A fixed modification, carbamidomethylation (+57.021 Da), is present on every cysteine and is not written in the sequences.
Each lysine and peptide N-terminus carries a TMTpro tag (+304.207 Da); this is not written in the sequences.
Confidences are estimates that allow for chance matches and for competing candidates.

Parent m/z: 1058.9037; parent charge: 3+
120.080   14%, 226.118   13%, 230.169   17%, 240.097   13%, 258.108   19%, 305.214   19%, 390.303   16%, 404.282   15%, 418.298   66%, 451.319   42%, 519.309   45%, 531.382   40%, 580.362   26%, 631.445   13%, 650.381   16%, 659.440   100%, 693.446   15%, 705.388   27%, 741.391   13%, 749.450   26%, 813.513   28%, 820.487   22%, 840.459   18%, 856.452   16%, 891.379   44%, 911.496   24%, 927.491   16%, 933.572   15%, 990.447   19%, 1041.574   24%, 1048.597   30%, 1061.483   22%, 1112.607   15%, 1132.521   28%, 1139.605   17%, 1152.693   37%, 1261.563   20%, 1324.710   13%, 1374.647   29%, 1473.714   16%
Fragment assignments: 226.118: internal QP, 305.214: whole tag, 390.303: a1, 418.298: b1, 531.382: b2, 631.445: a3, 659.440: b3, 813.513: b5, 891.379: y8, 990.447: y9, 1061.483: y10, 1132.521: y11, 1152.693: b8, 1261.563: y12, 1374.647: y13, 1473.714: y14
Proposed peptide: LLQPGPLEPLGGPGAVLEAAVGEENEGTR
Assignment confidence: high, 90%
Monoisotopic mass: 3173.6893 Da
Precursor mass error: -0.0 ppm
Explained intensity: 50%
Bond coverage: 12 of 28
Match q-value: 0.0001
Organism: Mus musculus
Measured neutral mass: 3173.689 Da
Another precursor seems to contribute: LCYVALDFEQEM(+15.99)ATAASSSSLEK [z=3] - 451.319: y1, 580.362: y2, 693.446: y3, 741.391: b3, 840.459: b4, 911.496: b5, 1041.574: y7, 1112.607: y8, 1139.605: b7

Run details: Source species: Mus musculus. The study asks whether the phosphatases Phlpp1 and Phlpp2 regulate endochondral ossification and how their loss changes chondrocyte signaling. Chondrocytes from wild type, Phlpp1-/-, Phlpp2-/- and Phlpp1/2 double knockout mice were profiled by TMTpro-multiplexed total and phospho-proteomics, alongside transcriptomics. Cleaved with trypsin. The mass spectrometer was Orbitrap Fusion Lumos.